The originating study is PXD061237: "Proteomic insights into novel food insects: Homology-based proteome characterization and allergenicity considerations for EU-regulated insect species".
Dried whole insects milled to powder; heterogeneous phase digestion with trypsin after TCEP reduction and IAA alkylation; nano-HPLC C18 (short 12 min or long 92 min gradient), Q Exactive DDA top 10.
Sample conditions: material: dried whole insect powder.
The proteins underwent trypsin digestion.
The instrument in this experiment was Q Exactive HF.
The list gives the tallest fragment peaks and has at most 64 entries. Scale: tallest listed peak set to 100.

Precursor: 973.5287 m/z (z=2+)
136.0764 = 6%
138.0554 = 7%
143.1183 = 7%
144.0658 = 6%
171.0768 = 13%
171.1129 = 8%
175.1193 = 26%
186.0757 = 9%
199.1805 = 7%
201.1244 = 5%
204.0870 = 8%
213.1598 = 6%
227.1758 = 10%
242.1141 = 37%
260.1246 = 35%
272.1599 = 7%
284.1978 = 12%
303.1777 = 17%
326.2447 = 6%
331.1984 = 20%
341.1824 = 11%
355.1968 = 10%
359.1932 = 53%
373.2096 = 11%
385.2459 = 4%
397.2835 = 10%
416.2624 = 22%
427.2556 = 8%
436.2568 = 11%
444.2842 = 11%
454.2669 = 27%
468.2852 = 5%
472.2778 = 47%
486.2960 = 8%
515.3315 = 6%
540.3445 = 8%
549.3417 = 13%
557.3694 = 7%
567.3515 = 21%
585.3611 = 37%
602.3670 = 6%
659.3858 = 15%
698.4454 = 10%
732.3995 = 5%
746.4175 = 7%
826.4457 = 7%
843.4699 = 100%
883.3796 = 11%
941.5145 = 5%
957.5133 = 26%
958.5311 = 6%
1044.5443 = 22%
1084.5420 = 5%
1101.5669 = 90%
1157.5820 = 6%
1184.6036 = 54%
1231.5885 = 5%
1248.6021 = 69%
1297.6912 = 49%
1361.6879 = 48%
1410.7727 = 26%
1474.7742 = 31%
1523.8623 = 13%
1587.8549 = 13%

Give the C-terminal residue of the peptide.
Residue: arginine (R).

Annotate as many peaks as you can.
m/z 143.12: internal AV-28
m/z 171.08: b2-18
m/z 171.11: internal AV
m/z 175.12: y1
m/z 199.18: internal LL-28
m/z 213.16: internal VL
m/z 227.18: internal LL
m/z 242.11: b3-18
m/z 260.12: b3
m/z 272.16: internal TAV
m/z 284.20: internal AVL
m/z 303.18: y2
m/z 326.24: internal VLL
m/z 331.20: a4
m/z 341.18: b4-18
m/z 359.19: b4
m/z 385.25: internal TAVL
m/z 397.28: internal AVLL
m/z 416.26: y3
m/z 444.28: a5
m/z 454.27: b5-18
m/z 472.28: b5
m/z 515.33: y4
m/z 557.37: a6
m/z 567.35: b6-18
m/z 585.36: b6
m/z 602.37: y5
m/z 659.39: y6
m/z 698.45: b7
m/z 746.42: y7
m/z 826.45: y8-17
m/z 843.47: y8
m/z 957.51: y9
m/z 1044.54: y10
m/z 1084.54: y11-17
m/z 1101.57: y11
m/z 1184.60: y12-64
m/z 1248.60: y12
m/z 1297.69: y13-64
m/z 1361.69: y13
m/z 1410.77: y14-64
m/z 1474.77: y14
m/z 1523.86: y15-64
m/z 1587.85: y15

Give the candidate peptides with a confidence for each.
STAVLLIM[Oxidation]GSNPSGSVLQR
Match confidence: high, 99%

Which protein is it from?
Vitellogenin B (A0A4Y5R7W2, Locusta migratoria), residues 240 to 258 (not unique: other genes encoding it, 1).